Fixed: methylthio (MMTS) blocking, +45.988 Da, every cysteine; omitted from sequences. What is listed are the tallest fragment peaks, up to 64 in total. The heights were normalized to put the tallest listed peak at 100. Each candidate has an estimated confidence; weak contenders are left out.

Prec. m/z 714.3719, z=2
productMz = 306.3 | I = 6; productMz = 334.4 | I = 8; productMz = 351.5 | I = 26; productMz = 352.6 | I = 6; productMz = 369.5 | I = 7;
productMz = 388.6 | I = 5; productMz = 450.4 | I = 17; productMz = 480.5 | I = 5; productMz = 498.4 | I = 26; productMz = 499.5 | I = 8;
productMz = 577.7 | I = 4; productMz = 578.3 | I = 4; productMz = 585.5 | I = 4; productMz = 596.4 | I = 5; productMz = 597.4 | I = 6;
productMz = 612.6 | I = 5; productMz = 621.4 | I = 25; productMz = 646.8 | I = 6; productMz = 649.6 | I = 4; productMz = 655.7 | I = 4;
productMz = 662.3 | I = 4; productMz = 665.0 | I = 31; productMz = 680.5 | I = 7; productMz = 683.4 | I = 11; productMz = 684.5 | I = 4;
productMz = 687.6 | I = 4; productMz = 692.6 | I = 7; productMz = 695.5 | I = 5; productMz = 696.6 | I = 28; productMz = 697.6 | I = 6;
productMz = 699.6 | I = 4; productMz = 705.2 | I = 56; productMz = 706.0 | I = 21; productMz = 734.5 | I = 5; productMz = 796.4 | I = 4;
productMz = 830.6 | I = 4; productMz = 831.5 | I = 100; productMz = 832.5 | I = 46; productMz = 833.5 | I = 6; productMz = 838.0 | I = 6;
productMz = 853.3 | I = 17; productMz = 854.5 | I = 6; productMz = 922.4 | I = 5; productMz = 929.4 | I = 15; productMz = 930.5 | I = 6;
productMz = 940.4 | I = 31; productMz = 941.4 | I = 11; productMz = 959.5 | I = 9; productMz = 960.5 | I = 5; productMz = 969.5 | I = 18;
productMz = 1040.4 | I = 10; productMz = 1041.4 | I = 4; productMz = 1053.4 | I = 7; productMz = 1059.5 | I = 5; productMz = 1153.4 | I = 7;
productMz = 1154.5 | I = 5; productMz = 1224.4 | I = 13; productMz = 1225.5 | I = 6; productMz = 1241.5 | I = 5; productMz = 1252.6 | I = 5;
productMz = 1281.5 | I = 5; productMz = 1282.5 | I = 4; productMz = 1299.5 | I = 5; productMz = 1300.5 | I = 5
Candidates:
  VSSTLSGLSGELAGK and a sodium ion in place of a proton (+21.982 Da), position not fixed by the fragments (confidence 0.90)
Measured neutral mass: 1426.729 Da
Annotation: y6 at 596.4, y13++ at 621.4, y14++ at 665.0, y7 at 683.4, y7 13C at 684.5, precursor-H2O++ at 705.2, y8 at 796.4, y9 at 853.3, y9 13C at 854.5, y10-H2O at 922.4, y10 at 940.4, y10 13C at 941.4, b11 at 1040.4, b11 13C at 1041.4, y11 at 1053.4, b12 at 1153.4, b13 at 1224.4, b13 13C at 1225.5, y13 at 1241.5, b14 at 1281.5, b14 13C at 1282.5

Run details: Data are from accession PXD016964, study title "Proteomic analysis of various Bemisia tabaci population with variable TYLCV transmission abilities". Sample organism: Bemisia tabaci. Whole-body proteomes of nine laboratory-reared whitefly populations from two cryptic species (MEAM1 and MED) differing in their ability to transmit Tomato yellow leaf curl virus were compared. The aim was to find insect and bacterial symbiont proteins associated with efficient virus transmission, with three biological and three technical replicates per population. Sample conditions: material: whole adult insects; medium: cotton seedlings. Digest: trypsin. Mass spectrometer used: LTQ Orbitrap Velos. Low-resolution MS/MS; allow 0.5 m/z on fragment masses.